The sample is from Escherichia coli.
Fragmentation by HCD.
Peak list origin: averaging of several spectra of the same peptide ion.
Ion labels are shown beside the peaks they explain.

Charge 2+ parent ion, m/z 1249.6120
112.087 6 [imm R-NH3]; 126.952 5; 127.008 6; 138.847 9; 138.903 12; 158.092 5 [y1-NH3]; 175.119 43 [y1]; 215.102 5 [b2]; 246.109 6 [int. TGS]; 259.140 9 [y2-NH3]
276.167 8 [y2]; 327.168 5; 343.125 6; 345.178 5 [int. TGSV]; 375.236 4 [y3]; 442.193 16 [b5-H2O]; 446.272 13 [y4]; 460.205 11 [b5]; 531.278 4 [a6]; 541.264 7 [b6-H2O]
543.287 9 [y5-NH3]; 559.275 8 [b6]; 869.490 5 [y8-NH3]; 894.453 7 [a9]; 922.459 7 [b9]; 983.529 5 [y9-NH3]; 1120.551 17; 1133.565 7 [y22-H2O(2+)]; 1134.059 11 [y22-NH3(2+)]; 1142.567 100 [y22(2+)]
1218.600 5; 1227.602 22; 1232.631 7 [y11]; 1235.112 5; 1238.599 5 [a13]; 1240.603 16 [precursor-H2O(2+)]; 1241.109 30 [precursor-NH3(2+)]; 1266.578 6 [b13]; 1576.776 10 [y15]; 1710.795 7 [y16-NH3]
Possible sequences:
  VDTGSVLVESAGETMNNIVNAVTR and a sodium ion in place of a proton (+21.982 Da), position not fixed by the fragments: 90%
Organism: Escherichia coli